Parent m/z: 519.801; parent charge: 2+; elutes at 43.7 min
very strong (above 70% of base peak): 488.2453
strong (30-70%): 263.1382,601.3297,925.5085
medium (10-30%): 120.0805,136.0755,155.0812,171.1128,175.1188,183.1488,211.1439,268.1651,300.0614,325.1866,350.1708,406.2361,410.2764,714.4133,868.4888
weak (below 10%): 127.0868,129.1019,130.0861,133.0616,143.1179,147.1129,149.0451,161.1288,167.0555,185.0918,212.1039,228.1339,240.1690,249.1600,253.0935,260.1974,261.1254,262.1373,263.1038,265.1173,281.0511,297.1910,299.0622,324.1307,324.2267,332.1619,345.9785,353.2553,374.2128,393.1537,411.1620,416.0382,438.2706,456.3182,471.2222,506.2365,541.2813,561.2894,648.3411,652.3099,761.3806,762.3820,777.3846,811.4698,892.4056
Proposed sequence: IGGPILPSER (0.99)
PTMs: none
Bond coverage: 7 of 9
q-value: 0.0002
From protein: Alpha-aminoadipic semialdehyde dehydrogenase (ALDH7A1, P49419)
Neutral mass: 1037.587 Da
Peaks accounted for:
m/z 127.0868: int(GP-CO)
m/z 143.1179: a2
m/z 155.0812: int(GP)
m/z 171.1128: b2
m/z 175.1188: y1
m/z 183.1488: int(PI-CO)
m/z 185.0918: int(PS)
m/z 211.1439: int(PI)
m/z 212.1039: int(GGP)
m/z 228.1339: b3
m/z 268.1651: int(GPI)
m/z 297.1910: a4
m/z 324.2267: int(PIL)
m/z 325.1866: b4
m/z 406.2361: y7 2+
m/z 410.2764: a5
m/z 438.2706: b5
m/z 471.2222: y4-NH3
m/z 488.2453: y4
m/z 601.3297: y5
m/z 714.4133: y6
m/z 811.4698: y7
m/z 868.4888: y8
m/z 925.5085: y9

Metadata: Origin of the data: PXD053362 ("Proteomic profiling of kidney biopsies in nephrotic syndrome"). The sample derives from Homo sapiens. Proteins were proteolysed with trypsin. These are HCD spectra acquired on Orbitrap Exploris 480.